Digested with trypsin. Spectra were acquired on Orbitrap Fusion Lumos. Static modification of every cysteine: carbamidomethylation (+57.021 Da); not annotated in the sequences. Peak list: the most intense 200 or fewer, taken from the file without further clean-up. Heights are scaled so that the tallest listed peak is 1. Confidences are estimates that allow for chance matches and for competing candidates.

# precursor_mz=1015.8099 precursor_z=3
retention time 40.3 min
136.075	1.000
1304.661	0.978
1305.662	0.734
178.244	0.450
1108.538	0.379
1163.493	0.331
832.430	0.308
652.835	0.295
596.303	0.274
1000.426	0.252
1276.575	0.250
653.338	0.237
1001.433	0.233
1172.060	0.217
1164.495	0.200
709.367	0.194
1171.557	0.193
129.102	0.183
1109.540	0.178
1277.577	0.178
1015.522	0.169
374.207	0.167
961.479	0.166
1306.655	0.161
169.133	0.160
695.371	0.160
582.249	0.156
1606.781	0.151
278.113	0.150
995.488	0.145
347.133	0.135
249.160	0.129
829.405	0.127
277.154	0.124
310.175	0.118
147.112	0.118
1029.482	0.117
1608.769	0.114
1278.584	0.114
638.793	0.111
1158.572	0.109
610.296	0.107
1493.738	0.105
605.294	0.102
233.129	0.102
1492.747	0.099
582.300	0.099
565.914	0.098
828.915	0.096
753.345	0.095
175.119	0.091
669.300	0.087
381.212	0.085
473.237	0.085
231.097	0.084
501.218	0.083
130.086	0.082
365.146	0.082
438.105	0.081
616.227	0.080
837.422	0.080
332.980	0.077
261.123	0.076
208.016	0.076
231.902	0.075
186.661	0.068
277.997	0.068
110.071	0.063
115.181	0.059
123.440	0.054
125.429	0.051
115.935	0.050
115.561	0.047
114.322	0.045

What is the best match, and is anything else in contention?
- M[Oxidation]TYKETTEYLYNSTPVFEHVGASAYK	0.99

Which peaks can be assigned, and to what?
y1+ (147.112), y2+ (310.175), y3+ (381.212), y6+ (596.303), y7+ (695.371), y8+ (832.430), y9+ (961.479), y10+ (1108.538), y12+ (1304.661), y12++ (652.835), y14+ (1492.747), y15+ (1606.781), b8+ (1000.426), b9+ (1163.493), b9++ (582.249), b10+ (1276.575), b10++ (638.793), y1-H2O+ (129.102), y1-NH3+ (130.086), b5-CH4SO+ (605.294), internal ET (231.097), internal YL-CO (249.160), internal YL (277.154), internal YN (278.113), internal YNS-H2O (347.133), internal YNS (365.146), internal PVFE (473.237), internal PVFEH (610.296), internal PVFEHV (709.367), immonium H (110.071), immonium Y (136.075), y12++ 13C (653.338), b8+ 13C (1001.433), y10+ 13C (1109.540), b9+ 13C (1164.495), b10+ 13C (1277.577), b10+ 13C2 (1278.584), y12+ 13C (1305.662), y12+ 13C2 (1306.655), y14+ 13C (1493.738)

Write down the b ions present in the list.
b8, b9 and b10.

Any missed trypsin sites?
After K4; 1 in total.

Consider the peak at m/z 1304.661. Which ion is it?
The peak at m/z 1304.661 is y12+: the last 12 residues (PVFEHVGASAYK), charge 1+.

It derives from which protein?
Dihydrofolate synthase/folylpolyglutamate synthase (CTM46_06350, A0A2D3LKF0), residues 1 to 26; number of other genes with the same peptide: 13.